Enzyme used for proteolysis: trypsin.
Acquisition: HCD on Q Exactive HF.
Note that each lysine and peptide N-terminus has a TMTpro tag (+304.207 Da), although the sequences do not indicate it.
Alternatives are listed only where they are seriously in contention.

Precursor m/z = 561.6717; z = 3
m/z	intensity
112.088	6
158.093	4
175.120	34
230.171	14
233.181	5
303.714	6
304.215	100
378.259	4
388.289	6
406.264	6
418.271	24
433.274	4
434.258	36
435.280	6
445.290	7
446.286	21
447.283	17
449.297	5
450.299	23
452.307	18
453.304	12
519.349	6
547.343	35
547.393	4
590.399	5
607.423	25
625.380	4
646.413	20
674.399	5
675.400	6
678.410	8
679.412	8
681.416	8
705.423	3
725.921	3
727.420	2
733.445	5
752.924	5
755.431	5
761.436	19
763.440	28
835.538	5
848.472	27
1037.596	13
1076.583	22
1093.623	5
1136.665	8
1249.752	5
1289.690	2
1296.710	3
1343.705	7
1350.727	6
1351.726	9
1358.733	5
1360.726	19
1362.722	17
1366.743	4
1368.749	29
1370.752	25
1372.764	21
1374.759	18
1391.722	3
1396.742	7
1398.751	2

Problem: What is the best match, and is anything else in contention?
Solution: ELVSDLDKR
Conf.: secure, 99%

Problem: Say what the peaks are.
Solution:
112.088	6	immonium R-NH3
158.093	4	y(1)-NH3+
175.120	34	y(1)+
230.171	14	?
233.181	5	?
303.714	6	?
304.215	100	y(2)++
378.259	4	?
388.289	6	?
406.264	6	a(1)+
418.271	24	y(4)++
433.274	4	?
434.258	36	b(1)+
435.280	6	?
445.290	7	?
446.286	21	?
447.283	17	?
449.297	5	?
450.299	23	?
452.307	18	?
453.304	12	?
519.349	6	a(2)+
547.343	35	b(2)+
547.393	4	?
590.399	5	y(2)-NH3+
607.423	25	y(2)+
625.380	4	y(8)++
646.413	20	b(3)+
674.399	5	?
675.400	6	?
678.410	8	?
679.412	8	?
681.416	8	?
705.423	3	y(3)-NH3+
725.921	3	?
727.420	2	?
733.445	5	b(4)+
752.924	5	?
755.431	5	?
761.436	19	?
763.440	28	?
835.538	5	y(4)+
848.472	27	b(5)+
1037.596	13	y(6)+
1076.583	22	b(7)+
1093.623	5	?
1136.665	8	y(7)+
1249.752	5	y(8)+
1289.690	2	?
1296.710	3	?
1343.705	7	?
1350.727	6	?
1351.726	9	?
1358.733	5	?
1360.726	19	?
1362.722	17	?
1366.743	4	?
1368.749	29	?
1370.752	25	?
1372.764	21	?
1374.759	18	?
1391.722	3	?
1396.742	7	?
1398.751	2	?

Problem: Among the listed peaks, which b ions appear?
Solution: b1, b2, b3, b4, b5 and b7.

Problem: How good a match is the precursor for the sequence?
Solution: The m/z should be 561.6693 in theory, so the error is +4.3 ppm.